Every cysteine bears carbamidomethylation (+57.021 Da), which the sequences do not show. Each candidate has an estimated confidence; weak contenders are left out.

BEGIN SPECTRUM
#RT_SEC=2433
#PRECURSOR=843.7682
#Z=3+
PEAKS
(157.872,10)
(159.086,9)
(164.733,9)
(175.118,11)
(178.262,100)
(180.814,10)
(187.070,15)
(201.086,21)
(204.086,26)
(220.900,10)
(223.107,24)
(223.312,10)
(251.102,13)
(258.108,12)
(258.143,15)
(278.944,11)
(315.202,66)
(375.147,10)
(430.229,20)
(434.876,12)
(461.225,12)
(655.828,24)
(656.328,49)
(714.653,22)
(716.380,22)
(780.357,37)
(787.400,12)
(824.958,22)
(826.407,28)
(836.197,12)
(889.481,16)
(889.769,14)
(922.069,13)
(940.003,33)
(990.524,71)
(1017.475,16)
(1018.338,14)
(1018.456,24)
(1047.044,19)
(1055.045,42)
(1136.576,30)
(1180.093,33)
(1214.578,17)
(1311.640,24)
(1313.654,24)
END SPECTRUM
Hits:
* GLSYETTESPRPVGQLADRPEVK [90%]
Mods: none
Formula: C109H177N31O38
Calculated monoisotopic mass: 2528.2871 Da
Intensity explained: 25%
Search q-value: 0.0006
From protein: Reticulon (RTN1, A0A096NVF6)
Measured neutral mass: 2528.283 Da
Order taken from the database: G1-L2, S9-K23
Assignments:
b3: 258.14
y15 2+: 824.96
y16 2+: 889.48
y17 2+: 940.00
y18 2+: 990.52
y19 2+: 1055.05
y20 2+: 1136.58
y21 2+: 1180.09

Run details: Baboons were injected in the striatum with small or large alpha-synuclein proteopathic seeds purified from Parkinson's disease brains to study prion-like spreading in primates. Proteomics of the putamen (local) and entorhinal cortex (distant) was performed to assess temporal and spatial responses to seed injection. Conditions of this sample: organism: Papio (baboon). Proteolysis: trypsin. The mass spectrometer used was Orbitrap Fusion Lumos, with HCD as the fragmentation method.